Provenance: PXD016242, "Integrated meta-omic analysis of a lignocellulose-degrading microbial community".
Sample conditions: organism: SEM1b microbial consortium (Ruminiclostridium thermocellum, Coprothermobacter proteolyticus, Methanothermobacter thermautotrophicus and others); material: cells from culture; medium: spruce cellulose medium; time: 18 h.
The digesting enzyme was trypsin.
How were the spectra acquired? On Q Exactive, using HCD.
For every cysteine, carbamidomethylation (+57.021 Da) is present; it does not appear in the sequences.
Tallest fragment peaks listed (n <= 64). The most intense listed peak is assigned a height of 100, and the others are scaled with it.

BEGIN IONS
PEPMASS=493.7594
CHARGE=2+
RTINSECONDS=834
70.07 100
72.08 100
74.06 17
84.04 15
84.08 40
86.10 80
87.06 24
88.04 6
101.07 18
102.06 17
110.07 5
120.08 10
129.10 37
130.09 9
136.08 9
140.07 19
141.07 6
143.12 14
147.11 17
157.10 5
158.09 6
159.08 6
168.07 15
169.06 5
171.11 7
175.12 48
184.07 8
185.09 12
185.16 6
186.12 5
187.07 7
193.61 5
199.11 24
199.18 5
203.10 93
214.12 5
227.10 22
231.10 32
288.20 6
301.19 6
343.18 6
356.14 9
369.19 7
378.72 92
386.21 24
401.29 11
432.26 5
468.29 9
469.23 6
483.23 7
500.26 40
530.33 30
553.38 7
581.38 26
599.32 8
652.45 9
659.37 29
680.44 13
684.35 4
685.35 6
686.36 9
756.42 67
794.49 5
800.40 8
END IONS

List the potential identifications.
{"TEPEEIIR": "99%"}

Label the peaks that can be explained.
{"immonium P": 70.07, "a1": 74.06, "immonium E-H2O": 84.04, "immonium L/I": 86.10, "immonium E": 102.06, "y1-NH3": 158.09, "y1": 175.12, "int. EP-CO": 199.11, "a2": 203.10, "int. EP": 227.10, "b2": 231.10, "y2": 288.20, "int. EPE": 356.14, "y6^2": 378.72, "y3": 401.29, "int. PEEI": 469.23, "y4": 530.33, "y5": 659.37, "y6": 756.42}

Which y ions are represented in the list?
y1, y2, y3, y4, y5 and y6.

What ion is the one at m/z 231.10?
Ion: b2. m/z: 231.10. Corresponds to the first 2 residues (TE), charge 1+.

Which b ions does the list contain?
b2.

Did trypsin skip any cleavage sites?
It has none.